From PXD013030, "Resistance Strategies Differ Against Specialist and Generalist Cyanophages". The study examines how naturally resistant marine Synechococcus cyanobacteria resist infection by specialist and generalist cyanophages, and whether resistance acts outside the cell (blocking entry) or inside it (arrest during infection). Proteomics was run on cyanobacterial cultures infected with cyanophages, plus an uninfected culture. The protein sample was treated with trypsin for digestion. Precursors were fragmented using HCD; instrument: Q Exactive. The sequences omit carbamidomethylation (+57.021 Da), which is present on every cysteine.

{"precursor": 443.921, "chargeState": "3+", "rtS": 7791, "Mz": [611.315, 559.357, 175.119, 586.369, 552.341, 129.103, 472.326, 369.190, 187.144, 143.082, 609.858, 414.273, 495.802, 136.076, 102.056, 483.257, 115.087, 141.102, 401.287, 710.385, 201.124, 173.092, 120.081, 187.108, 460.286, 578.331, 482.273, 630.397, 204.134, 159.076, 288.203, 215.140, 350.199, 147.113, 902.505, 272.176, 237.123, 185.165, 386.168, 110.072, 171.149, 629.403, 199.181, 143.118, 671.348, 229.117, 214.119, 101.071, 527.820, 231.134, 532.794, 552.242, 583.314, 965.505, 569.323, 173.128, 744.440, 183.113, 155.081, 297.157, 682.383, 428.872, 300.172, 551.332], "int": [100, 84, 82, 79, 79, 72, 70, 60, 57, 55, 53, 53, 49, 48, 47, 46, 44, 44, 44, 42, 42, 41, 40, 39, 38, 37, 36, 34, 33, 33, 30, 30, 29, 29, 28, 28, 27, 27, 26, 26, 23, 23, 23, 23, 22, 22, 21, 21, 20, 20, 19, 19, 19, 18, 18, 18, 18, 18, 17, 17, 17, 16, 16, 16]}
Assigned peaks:
559.357 → y5+
175.119 → y1+
472.326 → y4+
143.082 → b2+
115.087 → a2+
401.287 → y3+
630.397 → y6+
288.203 → y2+
902.505 → y9+
214.119 → b3+
744.440 → y7+
297.157 → b4-H2O+
Putative peptide: AAATISANASAIIR
Match confidence: 99%
Other possibilities: none in contention
Mods: none
Chemical formula: C56H100N18O19
Calculated monoisotopic mass: 1328.7412 Da
Matched intensity: 23%
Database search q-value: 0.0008
Neutral mass: 1328.741 Da
Order not shown by the fragments: T4-I5, S6-A7